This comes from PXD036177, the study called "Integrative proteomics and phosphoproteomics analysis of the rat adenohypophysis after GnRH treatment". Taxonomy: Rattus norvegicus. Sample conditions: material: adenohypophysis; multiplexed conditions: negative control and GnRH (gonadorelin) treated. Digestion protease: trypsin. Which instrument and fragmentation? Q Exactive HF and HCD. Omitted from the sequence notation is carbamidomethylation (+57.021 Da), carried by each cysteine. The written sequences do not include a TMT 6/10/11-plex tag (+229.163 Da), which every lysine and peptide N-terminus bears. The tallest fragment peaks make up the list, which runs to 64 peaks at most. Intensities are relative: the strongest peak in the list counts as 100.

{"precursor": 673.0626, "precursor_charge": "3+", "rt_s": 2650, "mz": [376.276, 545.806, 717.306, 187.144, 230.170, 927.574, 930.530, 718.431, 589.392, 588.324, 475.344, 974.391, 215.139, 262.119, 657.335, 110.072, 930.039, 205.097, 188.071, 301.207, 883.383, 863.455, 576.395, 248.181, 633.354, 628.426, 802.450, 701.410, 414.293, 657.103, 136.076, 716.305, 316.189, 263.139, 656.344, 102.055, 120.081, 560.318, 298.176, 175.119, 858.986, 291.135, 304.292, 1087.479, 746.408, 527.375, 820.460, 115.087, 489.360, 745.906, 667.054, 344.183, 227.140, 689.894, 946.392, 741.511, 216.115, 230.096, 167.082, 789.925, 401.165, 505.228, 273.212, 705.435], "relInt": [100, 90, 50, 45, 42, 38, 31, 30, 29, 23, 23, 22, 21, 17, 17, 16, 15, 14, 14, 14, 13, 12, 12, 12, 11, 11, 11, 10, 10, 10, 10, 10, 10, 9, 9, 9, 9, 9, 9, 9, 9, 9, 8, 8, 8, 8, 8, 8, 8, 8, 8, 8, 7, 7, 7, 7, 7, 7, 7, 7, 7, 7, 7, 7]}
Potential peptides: {"ALLTLADGGRDESLK": "firm"}
PTMs: only the fixed ones
Error: +1.9 ppm
Cleavages seen: 11 of 14
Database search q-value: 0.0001
Protein match: Annexin A3 (Anxa3, P14669)
Position in protein: 156-170
Organism: Rattus norvegicus
Observed mass: 2016.166 Da
Residues the ladder does not order: A6-D7, G8-R10
Peak assignments:
Imm-E 102.055
whole tag 230.170
a1 273.212
b1 301.207
y1 376.276
b2 414.293
y2 489.360
b3 527.375
y8 2+ 545.806
y3 576.395
b4 628.426
p-H2O 3+ 667.054
y4 705.435
b5 741.511
y12 2+ 745.906
y12 2+ M+1 746.408
y13 2+ 802.450
y5 820.460
y14 2+ 858.986
b7 927.574